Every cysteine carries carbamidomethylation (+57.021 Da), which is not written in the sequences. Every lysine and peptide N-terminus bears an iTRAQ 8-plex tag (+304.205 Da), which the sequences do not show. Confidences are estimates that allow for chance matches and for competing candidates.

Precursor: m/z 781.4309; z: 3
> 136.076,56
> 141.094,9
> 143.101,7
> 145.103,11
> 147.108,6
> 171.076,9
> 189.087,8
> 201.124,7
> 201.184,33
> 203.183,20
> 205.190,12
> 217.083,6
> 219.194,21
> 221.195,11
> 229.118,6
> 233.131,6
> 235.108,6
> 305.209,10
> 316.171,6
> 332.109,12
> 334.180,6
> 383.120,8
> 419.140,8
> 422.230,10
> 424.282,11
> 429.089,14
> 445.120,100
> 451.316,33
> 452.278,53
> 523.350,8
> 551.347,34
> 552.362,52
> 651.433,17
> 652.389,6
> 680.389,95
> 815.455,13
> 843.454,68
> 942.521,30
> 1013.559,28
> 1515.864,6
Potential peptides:
1) FVEYVAFSTDDLVTK [0.99]
Elemental formula: C95[13C]14H168N22[15N]2O32; Error: +1.8 ppm; Matched intensity: 67%; Bonds covered: 9 of 14; Neutral mass: 2341.271 Da; Order not fixed by the main ion series: F7-L12
Explained peaks:
b3+: 680.39
b4+: 843.45
imm. Y: 136.08
b1+: 452.28
y2+: 552.36
b2+: 551.35
y1+: 451.32
b5+: 942.52
b6+: 1013.56
y3+: 651.43
a4+: 815.46
int. TDD: 332.11
a1+: 424.28
whole tag: 305.21
int. ST-H2O: 171.08
int. STDD: 419.14
a2+: 523.35
int. ST: 189.09
int. VT: 201.12
int. FS: 235.11
int. TD: 217.08
int. VE: 229.12
a3+: 652.39

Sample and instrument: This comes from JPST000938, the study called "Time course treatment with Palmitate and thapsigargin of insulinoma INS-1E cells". Origin (species): Rattus rattus. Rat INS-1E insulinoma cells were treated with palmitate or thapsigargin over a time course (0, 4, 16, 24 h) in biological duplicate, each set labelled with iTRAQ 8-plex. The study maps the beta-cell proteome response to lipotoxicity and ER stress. Sample conditions: material: INS-1E insulinoma cells; strain: INS-1E. Enzyme: trypsin. Note that the data were acquired on LTQ Orbitrap Velos with HCD fragmentation.